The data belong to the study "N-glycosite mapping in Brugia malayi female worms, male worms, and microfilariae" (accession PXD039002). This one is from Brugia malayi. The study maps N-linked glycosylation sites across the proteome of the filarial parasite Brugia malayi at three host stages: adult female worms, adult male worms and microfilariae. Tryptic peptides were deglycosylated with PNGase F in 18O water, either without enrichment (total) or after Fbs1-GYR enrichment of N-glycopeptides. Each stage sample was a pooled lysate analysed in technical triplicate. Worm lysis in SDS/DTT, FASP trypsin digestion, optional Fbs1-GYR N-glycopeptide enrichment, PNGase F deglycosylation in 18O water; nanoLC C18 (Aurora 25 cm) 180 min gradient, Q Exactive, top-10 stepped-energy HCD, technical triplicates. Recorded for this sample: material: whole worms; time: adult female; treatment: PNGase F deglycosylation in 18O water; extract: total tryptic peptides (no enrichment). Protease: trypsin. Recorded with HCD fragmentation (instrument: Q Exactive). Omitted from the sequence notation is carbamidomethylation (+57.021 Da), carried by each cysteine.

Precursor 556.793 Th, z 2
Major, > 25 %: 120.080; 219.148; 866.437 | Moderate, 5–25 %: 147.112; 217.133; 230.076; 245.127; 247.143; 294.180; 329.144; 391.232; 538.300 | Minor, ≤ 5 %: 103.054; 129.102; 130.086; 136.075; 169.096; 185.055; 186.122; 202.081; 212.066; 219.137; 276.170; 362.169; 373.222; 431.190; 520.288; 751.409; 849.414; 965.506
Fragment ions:
120.080: imm(F)
129.102: y1-H2O
130.086: y1-NH3
147.112: y1
202.081: internal DN-CO
217.133: internal FP-CO
219.148: a2
230.076: internal DN
245.127: internal FP
247.143: b2
276.170: y2-H2O
294.180: y2
329.144: internal VDN
362.169: b3
373.222: y3-H2O
391.232: y3
520.288: y4-H2O
538.300: y4
751.409: y6
849.414: y7-NH3
866.437: y7
965.506: y8
Peptide matches:
1. FVDNVFPFK: very strong, 99%
Monoisotopic mass: 1111.5702 Da
Intensity explained: 95%
Bonds covered: 7 of 8
Protein match: inorganic diphosphatase (bma-pyp-1, A0A0H5S079)
Location: 137-145
Protein's organism: Brugia malayi
Neutral mass: 1111.571 Da
Order not shown by the fragments: N4-V5